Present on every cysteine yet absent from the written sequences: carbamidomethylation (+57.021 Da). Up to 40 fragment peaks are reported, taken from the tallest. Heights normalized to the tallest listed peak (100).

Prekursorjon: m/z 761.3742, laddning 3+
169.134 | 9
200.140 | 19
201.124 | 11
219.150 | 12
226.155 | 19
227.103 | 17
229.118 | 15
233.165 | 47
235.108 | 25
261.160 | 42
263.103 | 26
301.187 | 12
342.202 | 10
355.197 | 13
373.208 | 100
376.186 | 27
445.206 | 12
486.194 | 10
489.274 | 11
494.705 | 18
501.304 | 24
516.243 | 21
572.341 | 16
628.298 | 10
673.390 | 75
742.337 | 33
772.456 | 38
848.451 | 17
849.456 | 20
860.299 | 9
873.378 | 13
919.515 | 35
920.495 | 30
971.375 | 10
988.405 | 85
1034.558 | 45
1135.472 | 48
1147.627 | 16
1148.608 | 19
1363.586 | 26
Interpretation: KPTADDNMDFLDFVTAKPEK (almost certain, 99%)
Modified residues: none
Monoisotopic mass: 2281.0936 Da
Error: +3.1 ppm
Explained intensity: 80%
Bond coverage: 13 of 19
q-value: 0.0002
Source protein: Nucleolar protein 16 (CELE_F49E2.5, A0A4V0IKJ7)
Residues: 819-838
Order not fixed by the main ion series: K1-P2, T3-D6, P18-K20
Peak annotations: 200.14 -> int. AK; 201.12 -> int. VT; 226.16 -> b2; 227.10 -> int. PE; 229.12 -> int. LD; 233.17 -> int. FL-CO; 235.11 -> int. DF-CO; 261.16 -> int. FL; 263.10 -> int. DF; 301.19 -> int. TAK; 355.20 -> y3-H2O; 373.21 -> y3; 376.19 -> int. DFL; 486.19 -> b9-NH3++; 494.71 -> b9++; 501.30 -> y4; 572.34 -> y5; 628.30 -> b6; 673.39 -> y6; 742.34 -> b7; 772.46 -> y7; 873.38 -> b8; 971.38 -> b9-NH3; 988.41 -> b9; 1034.56 -> y9; 1135.47 -> b10; 1147.63 -> y10; 1363.59 -> b12

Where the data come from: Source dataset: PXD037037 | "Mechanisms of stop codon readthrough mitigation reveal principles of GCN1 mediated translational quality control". Organisms in this study: Caenorhabditis elegans and Homo sapiens. Cleavage enzyme: trypsin. Mass spectrometer Q Exactive HF, fragmentation HCD.